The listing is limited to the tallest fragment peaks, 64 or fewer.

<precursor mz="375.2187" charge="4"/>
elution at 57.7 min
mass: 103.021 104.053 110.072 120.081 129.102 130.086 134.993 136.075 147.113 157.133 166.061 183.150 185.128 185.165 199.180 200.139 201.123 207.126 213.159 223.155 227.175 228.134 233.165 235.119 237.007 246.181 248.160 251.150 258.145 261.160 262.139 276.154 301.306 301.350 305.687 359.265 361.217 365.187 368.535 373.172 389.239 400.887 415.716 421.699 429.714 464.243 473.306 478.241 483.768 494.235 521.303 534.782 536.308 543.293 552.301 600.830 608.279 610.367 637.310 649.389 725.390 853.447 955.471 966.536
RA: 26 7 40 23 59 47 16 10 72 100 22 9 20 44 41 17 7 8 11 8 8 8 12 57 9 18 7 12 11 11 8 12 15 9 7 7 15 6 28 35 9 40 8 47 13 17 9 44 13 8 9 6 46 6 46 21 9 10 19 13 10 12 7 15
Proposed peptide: ALLPHLQDHNLVK (prob. 99%)
Chemical formula: C68H112N20O18; Theoretical neutral mass: 1496.8463 Da; Precursor error: -0.4 ppm; Protein: Conserved oligomeric Golgi complex subunit 7 (Cog7, Q3UM29); Residues: 331-343; Protein's organism: Mus musculus; Neutral mass: 1496.846 Da; Residues the ladder does not order: A1-L2
Annotation: 147.113 is y1+; 246.181 is y2+; 359.265 is y3+; 473.306 is y4+; 610.367 is y5+; 305.687 is y5++; 725.390 is y6+; 853.447 is y7+; 966.536 is y8+; 483.768 is y8++; 552.301 is y9++; 368.535 is y9+++; 600.830 is y10++; 400.887 is y10+++; 185.128 is b2+; 129.102 is y1-H2O+; 130.086 is y1-NH3+; 543.293 is y9-H2O++; 157.133 is a2+; 494.235 is int HLQD; 110.072 is immonium H

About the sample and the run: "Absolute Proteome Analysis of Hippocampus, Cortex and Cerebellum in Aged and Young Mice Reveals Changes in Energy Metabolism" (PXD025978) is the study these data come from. Sample from Mus musculus. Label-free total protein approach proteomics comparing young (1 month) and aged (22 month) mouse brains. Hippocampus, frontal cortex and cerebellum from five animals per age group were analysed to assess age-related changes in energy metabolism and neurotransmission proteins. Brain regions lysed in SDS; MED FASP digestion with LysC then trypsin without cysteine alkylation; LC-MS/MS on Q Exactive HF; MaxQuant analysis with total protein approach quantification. Sample details: strain: C57BL/10J; extract: SDS lysate, MED FASP LysC and trypsin digest. Digestion was done with trypsin. Spectra from Q Exactive HF, fragmentation method HCD.